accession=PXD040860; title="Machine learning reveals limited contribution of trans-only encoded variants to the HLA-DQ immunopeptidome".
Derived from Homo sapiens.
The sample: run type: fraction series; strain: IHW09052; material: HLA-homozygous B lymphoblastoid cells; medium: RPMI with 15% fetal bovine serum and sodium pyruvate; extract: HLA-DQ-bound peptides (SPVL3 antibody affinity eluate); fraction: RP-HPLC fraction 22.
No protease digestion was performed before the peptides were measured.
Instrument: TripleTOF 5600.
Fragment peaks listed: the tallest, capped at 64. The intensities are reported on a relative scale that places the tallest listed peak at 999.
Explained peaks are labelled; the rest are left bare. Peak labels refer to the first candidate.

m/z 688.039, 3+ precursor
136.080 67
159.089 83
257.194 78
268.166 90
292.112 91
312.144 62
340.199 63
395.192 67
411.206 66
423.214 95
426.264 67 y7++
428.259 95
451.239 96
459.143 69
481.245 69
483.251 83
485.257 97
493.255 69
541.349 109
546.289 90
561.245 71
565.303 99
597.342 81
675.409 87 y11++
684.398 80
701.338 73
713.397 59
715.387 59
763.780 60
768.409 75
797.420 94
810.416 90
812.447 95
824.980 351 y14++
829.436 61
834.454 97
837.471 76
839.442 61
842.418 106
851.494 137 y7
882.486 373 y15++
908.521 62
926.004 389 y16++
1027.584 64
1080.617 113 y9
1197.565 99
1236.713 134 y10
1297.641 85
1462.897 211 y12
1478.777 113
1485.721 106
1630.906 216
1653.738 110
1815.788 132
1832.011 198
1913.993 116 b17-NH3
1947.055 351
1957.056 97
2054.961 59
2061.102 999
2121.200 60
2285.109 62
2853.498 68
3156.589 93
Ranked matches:
- NPSDGELIRTQPQRLPQL [90%]
Mods: none | Chemical formula: C88H148N28O29 | Monoisotopic mass: 2061.0967 Da | Matched intensity: 25% | Cleavages seen: 8 of 17 | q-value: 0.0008 | Source protein: MyoD family inhibitor domain-containing protein (MDFIC, Q9P1T7) | Taxon: Homo sapiens | Observed mass: 2061.095 Da | Order not fixed by the main ion series: N1-P2, G5-E6, T10-Q11, P12-L18